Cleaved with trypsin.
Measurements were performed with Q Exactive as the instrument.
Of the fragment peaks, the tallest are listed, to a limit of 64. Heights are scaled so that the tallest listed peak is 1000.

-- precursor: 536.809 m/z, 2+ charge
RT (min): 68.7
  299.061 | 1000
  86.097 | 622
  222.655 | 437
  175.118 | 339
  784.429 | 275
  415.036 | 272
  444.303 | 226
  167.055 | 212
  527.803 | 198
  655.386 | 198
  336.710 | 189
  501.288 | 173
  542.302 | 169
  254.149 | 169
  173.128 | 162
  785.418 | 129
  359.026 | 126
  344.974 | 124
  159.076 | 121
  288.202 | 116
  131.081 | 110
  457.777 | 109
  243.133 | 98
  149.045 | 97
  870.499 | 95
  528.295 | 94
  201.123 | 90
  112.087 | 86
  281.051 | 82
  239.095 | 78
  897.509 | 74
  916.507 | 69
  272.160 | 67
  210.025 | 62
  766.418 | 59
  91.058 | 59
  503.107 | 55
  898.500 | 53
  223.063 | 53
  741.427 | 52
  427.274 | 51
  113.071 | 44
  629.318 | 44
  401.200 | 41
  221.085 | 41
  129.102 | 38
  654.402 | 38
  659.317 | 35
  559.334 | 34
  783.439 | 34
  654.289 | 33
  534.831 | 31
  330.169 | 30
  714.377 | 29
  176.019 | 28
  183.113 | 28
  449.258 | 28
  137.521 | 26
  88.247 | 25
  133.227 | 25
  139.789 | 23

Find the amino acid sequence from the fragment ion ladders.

With m/z 536.809 and charge 2+, the precursor has a neutral mass of 1071.603 Da.

y series, reading in from the C-terminus, initial value water plus a proton (19.018):
y1 175.118: +156.100 = R
y2 288.202: +113.084 = L/I
y3 444.303: +156.101 = R
y4 559.334: +115.031 = D
From the last y ion up to MH+: 513.28 = a stretch of undetermined residues

b ladder, starting at 1.007 for a proton, read from the N-terminus:
b2 159.076: +158.069 = possibly A + S, or G + T (order not shown)
b3 272.160: +113.084 = L/I
b4 401.200: +129.040 = E
b6 629.318: +228.118 = possibly D + L/I, or E + V (order not shown)
b7 785.418: +156.100 = R
b8 898.500: +113.082 = L/I
From the end of the b ladder to the whole peptide (MH+, less water): 156.10 = R

Across the two ladders, b 401.200 to the complement of y 559.334: 113.08 = L/I

These steps get as far as <158.069>LELDRLR, leaving the gaps open. Each L may be isoleucine.

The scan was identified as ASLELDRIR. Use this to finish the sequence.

158.069 Da is AS, whose residues add up to 158.069.
The whole peptide comes to 1071.604 Da, against 1071.603 measured.

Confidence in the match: high, 99%
Fragment annotation:
ion	m/z
y1	175.12
y2	288.20
y3	444.30
y4	559.33
y5^2	336.71
y7^2	457.78
y8^2	501.29
b2	159.08
b3	272.16
b4	401.20
b6	629.32
b7	785.42
b8	898.50
y3-NH3	427.27
y4-NH3	542.30
y5-H2O	654.40
y5-NH3	655.39
y6-H2O	783.44
y6-NH3	784.43
y7-NH3	897.51
y7-NH3^2	449.26
b3-H2O	254.15
a2	131.08
a8	870.50
p-H2O^2	527.80
p-NH3^2	528.30
int. SL-CO	173.13
int. SL-H2O	183.11
int. SL	201.12
int. LE	243.13
imm. L/I	86.10
imm. R-NH3	112.09